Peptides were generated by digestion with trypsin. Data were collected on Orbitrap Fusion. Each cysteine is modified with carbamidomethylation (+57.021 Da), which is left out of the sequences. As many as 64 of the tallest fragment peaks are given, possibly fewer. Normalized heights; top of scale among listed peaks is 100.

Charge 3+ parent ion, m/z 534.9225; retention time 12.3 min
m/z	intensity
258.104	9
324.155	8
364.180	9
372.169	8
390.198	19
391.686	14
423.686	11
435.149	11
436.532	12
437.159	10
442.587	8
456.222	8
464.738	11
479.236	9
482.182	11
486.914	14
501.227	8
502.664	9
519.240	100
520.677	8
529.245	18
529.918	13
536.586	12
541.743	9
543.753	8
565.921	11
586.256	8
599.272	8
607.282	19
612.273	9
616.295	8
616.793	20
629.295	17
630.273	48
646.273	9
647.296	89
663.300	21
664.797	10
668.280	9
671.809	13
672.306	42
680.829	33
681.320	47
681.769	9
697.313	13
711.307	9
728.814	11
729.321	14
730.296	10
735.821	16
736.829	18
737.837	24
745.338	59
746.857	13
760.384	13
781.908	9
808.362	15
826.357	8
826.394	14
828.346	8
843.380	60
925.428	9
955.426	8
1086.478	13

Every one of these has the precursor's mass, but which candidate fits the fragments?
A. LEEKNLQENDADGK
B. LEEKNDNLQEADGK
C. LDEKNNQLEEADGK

B
The b and y ions that match come to 6 for A, 11 for B and 4 for C.

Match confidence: confident
Marked peaks:
ion	m/z
y6^2	324.16
b3	372.17
y4	390.20
y5-H2O	501.23
y5	519.24
precursor-NH3^3	529.25
b10^2	607.28
y11^2	616.30
y6-H2O	629.30
y6-NH3	630.27
y6	647.30
y12-H2O^2	671.81
y12-NH3^2	672.31
y12^2	680.83
y13-NH3^2	736.83
y13^2	745.34
y7	760.38
b7-NH3	826.36
b7	843.38
y10-NH3	1086.48